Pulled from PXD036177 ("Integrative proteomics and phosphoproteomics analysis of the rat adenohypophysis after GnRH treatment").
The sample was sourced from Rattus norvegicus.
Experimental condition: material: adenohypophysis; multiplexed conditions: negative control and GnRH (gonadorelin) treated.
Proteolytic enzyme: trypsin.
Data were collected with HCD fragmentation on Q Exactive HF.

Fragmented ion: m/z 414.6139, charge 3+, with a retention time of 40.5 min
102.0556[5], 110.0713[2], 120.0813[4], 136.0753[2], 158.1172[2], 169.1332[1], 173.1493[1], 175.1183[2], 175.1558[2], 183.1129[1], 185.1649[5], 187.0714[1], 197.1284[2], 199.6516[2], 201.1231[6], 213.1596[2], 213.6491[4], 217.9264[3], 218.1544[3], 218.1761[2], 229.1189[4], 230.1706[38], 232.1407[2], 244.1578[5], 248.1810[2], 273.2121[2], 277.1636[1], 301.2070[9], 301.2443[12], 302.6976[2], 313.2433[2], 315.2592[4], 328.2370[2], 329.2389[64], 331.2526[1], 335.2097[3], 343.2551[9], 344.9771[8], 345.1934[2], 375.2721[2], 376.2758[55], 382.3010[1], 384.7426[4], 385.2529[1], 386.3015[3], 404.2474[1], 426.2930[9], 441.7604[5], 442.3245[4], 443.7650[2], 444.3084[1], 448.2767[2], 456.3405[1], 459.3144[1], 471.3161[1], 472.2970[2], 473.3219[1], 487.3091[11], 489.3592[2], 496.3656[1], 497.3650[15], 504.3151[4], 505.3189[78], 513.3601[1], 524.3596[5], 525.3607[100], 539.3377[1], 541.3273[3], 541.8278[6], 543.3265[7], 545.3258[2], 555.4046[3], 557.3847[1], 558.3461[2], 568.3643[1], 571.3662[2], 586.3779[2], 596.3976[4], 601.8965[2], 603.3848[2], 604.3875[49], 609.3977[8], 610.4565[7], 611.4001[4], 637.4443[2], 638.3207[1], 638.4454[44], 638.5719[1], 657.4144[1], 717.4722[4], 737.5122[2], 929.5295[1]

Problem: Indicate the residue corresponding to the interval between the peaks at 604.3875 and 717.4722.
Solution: Between the peaks lies a gap of 113.0847, matching leucine or isoleucine (L/I), for which the residue mass is 113.0841.

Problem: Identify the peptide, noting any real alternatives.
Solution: [TMT6plex]-VPVIVEK[TMT6plex], 99%

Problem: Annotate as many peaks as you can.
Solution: 102.0556 imm(E), 169.1332 internal PV-CO, 185.1649 internal VI-CO, 197.1284 internal PV, 201.1231 internal VE-CO, 213.1596 internal VI, 229.1189 internal VE, 230.1706 whole tag, 244.1578 y2-H2O++, 301.2443 a1, 302.6976 y3++, 329.2389 b1, 376.2758 y1, 426.2930 b2, 487.3091 y2-H2O, 497.3650 a3, 505.3189 y2, 525.3607 b3, 586.3779 y3-H2O, 604.3875 y3, 638.4454 b4, 717.4722 y4, 737.5122 b5